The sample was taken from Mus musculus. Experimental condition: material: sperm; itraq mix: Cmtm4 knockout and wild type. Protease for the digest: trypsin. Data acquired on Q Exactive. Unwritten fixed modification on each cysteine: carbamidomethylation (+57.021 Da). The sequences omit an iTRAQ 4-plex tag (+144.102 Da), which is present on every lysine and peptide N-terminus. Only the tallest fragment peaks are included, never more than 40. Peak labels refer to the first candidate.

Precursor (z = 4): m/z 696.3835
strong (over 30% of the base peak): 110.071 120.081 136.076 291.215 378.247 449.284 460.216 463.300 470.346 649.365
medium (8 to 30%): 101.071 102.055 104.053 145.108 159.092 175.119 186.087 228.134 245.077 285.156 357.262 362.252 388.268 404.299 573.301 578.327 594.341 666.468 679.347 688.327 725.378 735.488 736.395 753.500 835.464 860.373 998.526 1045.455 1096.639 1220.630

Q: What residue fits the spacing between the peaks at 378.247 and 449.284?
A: Gap 71.037: alanine (A), residue mass 71.037.

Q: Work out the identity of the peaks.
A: 291.215 y1 | 378.247 y2 | 449.284 y3 | 578.327 y4 | 649.365 y5 | 835.464 y7 | 998.526 y8 | 357.262 b2 | 470.346 b3 | 666.468 b5 | 753.500 b6 | 1096.639 b9 | 735.488 b6-18 | 186.087 GQ internal | 228.134 QV internal | 245.077 DE internal | 285.156 QVG internal | 101.071 immonium Q | 102.055 immonium E | 136.076 immonium Y | 145.108 whole tag

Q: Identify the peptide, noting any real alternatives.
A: VILPVSVDEYQVGQLYSVAEASK 0.99